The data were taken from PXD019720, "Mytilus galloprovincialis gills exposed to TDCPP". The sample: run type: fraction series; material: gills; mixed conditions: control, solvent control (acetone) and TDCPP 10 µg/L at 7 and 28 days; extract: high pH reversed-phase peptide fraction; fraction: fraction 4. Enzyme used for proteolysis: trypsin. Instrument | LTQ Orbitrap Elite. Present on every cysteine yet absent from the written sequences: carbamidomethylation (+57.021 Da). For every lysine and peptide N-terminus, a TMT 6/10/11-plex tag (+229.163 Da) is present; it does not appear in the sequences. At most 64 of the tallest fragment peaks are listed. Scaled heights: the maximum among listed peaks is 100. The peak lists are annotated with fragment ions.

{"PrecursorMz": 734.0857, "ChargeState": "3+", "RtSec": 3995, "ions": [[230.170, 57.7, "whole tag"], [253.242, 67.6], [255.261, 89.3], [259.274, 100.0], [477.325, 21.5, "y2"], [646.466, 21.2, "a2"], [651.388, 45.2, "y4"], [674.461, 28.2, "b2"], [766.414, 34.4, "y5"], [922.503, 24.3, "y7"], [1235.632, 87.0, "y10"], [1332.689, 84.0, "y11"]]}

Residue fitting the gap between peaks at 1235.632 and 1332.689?
The interval measures 97.057 and matches proline (P), residue mass 97.053.

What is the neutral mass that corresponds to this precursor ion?
Multiplying (m/z − 1.00728) by 3 gives a neutral mass of 2199.235 Da.

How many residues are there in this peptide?
Residue count: 15.

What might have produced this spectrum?
SKPPPPSEGVDSSTK
Confidence: confident
Lower-ranked matches: none

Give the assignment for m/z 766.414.
The peak at m/z 766.414 is the ion y5, which here means the last 5 residues (DSSTK), charge 1+.

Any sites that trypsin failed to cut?
None were missed.

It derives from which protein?
Antigen KI-67 (MGAL_10B066930, A0A8B6CXX8), residues 200 to 214; the same sequence is also encoded elsewhere (other genes: 1).

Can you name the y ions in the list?
y2, y4, y5, y7, y10 and y11.